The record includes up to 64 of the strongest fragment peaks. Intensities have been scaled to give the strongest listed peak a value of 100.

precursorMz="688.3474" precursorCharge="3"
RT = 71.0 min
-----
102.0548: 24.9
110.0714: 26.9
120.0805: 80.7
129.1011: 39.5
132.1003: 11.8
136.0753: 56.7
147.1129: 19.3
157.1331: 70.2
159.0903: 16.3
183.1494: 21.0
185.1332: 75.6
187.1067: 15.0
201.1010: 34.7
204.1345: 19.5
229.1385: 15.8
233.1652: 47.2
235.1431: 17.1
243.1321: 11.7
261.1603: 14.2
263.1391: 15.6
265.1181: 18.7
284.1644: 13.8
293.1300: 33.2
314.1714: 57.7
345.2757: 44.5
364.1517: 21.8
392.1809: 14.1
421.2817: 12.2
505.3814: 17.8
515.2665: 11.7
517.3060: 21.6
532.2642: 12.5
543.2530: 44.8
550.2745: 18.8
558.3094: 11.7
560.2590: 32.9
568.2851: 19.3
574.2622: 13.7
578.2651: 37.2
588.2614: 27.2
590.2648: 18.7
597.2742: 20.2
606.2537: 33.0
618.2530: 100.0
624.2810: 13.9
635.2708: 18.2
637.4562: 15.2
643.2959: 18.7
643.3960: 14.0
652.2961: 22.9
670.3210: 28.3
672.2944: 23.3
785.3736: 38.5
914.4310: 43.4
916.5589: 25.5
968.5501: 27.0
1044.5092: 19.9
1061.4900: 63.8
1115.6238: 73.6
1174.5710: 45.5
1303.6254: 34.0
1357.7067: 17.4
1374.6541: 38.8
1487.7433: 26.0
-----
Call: LAEYVLAELFELEHSDGK - 99%
Modifications: none | Mass error: -2.7 ppm | Bond coverage: 12 of 17 | Observed mass: 2062.020 Da
Interpreted peaks:
ion	m/z
imm(F)	120.0805
a2	157.1331
y9	1061.4900
b3	314.1714
imm(Y)	136.0753
y10	1174.5710
y5	543.2530
y8	914.4310
y1-H2O	129.1011
y12	1374.6541
y7	785.3736
y11	1303.6254
imm(H)	110.0714
y13	1487.7433
imm(E)	102.0548
y6	672.2944
int(AEY)	364.1517
y2	204.1345
y1	147.1129
y2-NH3	187.1067
int(EYV)	392.1809

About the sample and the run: Proteins were digested with trypsin.